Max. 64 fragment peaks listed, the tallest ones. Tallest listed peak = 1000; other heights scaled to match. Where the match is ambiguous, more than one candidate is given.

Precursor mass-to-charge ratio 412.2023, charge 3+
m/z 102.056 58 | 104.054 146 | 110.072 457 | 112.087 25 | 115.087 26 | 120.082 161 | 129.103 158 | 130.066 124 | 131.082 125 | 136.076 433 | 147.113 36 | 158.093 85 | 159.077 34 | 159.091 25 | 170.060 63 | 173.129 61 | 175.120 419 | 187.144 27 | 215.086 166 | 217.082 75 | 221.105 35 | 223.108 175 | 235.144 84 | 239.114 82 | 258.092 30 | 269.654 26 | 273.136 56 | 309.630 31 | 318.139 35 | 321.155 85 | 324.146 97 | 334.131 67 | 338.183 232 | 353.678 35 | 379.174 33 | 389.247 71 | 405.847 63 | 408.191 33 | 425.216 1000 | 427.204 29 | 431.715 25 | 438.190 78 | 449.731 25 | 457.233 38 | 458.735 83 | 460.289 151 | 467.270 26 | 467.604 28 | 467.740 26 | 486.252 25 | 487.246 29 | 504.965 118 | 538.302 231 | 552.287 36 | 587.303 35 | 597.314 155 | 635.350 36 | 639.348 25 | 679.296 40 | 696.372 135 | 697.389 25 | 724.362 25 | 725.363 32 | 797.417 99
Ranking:
1. NWHTGTISYR (99%)
Mods: none
Monoisotopic mass: 1233.5891 Da
Mass error: -3.2 ppm
Bonds covered: 8 of 9
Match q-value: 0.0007
From protein: Prolow-density lipoprotein receptor-related protein 1 (LRP1, Q07954)
Location: 3918-3927
Organism: Homo sapiens
Specificity: one end was not made by the enzyme
Order not shown by the fragments: N1-W2
Interpreted peaks: y3 = 425.216, imm(H) = 110.072, imm(Y) = 136.076, y1 = 175.120, y2 = 338.183, y4 = 538.302, y6 = 696.372, internal TG-CO = 131.082, y7 = 797.417, internal WH = 324.146, y1-NH3 = 158.093, y2-NH3 = 321.155, y8-H2O++ = 458.735, internal HT = 239.114, b3 = 438.190, a2 = 273.136, b6-H2O = 679.296, internal HT-H2O = 221.105, internal TG = 159.077, y3-NH3 = 408.191, y8++ = 467.740, y4++ = 269.654, y5 = 639.348, imm(W) = 159.091, imm(R-NH3) = 112.087

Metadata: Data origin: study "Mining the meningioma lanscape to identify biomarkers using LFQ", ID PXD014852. The specimen is from Homo sapiens. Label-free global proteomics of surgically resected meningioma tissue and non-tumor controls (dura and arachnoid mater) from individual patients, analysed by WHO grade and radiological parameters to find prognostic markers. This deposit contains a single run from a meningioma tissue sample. Recorded for this sample: material: brain tumor tissue; clinical group: meningioma. Digested with trypsin. Acquisition: HCD on Q Exactive.